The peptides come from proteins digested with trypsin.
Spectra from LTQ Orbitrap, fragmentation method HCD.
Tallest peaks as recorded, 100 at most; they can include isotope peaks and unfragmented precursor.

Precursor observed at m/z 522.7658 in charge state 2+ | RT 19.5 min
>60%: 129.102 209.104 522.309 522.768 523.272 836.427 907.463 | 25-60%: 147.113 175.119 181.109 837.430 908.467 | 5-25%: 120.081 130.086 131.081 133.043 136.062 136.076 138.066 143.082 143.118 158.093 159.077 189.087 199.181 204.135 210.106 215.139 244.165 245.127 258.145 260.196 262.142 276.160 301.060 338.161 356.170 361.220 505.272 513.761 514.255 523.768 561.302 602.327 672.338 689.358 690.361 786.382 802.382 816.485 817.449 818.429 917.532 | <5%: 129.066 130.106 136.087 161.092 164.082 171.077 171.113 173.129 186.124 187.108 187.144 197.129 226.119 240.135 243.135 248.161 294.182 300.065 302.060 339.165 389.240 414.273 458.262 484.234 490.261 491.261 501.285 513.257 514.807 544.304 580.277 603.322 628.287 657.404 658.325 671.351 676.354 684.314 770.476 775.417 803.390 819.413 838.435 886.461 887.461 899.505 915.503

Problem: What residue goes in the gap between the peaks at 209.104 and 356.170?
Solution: Difference 147.066, in line with phenylalanine (F) (residue mass 147.068).

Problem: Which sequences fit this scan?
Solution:
1. HAFQAEVSR - 0.99

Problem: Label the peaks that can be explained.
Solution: 836.427 y7, 523.272 p++ M+1, 209.104 b2, 522.768 p++, 907.463 y8, 181.109 a2, 837.430 y7 M+1, 908.467 y8 M+1, 175.119 y1, 689.358 y6, 338.161 b3-H2O, 513.761 p-H2O++, 514.255 p-NH3++, 561.302 y5, 120.081 immonium F, 356.170 b3, 690.361 y6 M+1, 361.220 y3, 210.106 b2 M+1, 672.338 y6-NH3, 245.127 y2-NH3, 158.093 y1-NH3, 187.108 internal VS, 671.351 y6-H2O, 484.234 b4, 490.261 y4, 339.165 b3-H2O M+1, 684.314 b6, 838.435 y7 M+2

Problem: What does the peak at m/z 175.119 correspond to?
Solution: That peak, m/z 175.119, is y1: the last residue (R), charge 1+.

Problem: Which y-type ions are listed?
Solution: y1, y3, y4, y5, y6, y7 and y8.

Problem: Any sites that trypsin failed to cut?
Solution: No missed cleavages.